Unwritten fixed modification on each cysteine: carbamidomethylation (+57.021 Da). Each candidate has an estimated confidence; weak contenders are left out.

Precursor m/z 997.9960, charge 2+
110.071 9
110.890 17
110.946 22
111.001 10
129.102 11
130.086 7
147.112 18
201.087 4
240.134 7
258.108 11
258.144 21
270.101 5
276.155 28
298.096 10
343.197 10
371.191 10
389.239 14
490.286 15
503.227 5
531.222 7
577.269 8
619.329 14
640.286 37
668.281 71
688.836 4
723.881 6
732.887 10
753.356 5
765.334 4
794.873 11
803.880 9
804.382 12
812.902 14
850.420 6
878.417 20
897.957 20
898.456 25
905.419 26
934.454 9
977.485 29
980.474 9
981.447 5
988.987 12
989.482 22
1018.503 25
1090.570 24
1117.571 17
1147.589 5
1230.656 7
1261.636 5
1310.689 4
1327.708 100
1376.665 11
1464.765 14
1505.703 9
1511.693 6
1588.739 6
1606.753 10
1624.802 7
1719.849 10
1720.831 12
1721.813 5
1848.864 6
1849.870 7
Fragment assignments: {"y1 +K": 147.112, "y2 +E": 276.155, "y3 +I": 389.239, "y4 +T": 490.286, "y5 +E": 619.329, "y8 +GND": 905.419, "y9 +L": 1018.503, "y10 +V": 1117.571, "y11 +I": 1230.656, "y12 +P": 1327.708, "y13 +H": 1464.765, "y13²⁺": 732.887, "y14 +C": 1624.802, "y14²⁺": 812.902, "y16²⁺ +GI": 897.957, "b2 +AE": 201.087, "b3 +G": 258.108, "b4 +I": 371.191, "b5 +C": 531.222, "b6 +H": 668.281, "b7 +P": 765.334, "b8 +I": 878.417, "b9 +V": 977.485, "b10 +L": 1090.570, "b11 +G": 1147.589, "b12 +N": 1261.636, "b13 +D": 1376.665, "b13²⁺": 688.836, "b14 +E": 1505.703, "b14²⁺": 753.356, "b15 +T": 1606.753, "b15²⁺": 803.880, "b17 +IE": 1848.864, "y1-H2O": 129.102, "y1-NH3": 130.086, "y2-H2O": 258.144, "y12-NH3": 1310.689, "y13-H2O²⁺": 723.881, "y14-NH3²⁺": 804.382, "b15-H2O": 1588.739, "b15-H2O²⁺": 794.873, "a4": 343.197, "a5": 503.227, "a6": 640.286, "a8": 850.420, "precursor-H2O²⁺": 988.987, "precursor-NH3²⁺": 989.482, "internal CH-CO": 270.101, "internal CH": 298.096, "imm H": 110.071, "y16²⁺+i": 898.456, "b17+i": 1849.870}
Peptide call: AEGICHPIVLGNDETIEK
Match confidence: firm
Lower-ranked matches: none close
Mods: only the fixed ones
Elemental formula: C85H139N23O30S
Calculated mass: 1993.9779 Da
Backbone bonds with an ion: 16 of 17
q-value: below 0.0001
Observed mass: 1993.977 Da
Order taken from the database: A1-E2

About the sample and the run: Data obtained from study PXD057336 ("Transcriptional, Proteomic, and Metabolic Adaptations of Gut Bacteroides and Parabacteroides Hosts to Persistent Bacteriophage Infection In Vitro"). Cleaved with trypsin. Fragment spectra were generated by HCD and measured on Orbitrap Exploris 480.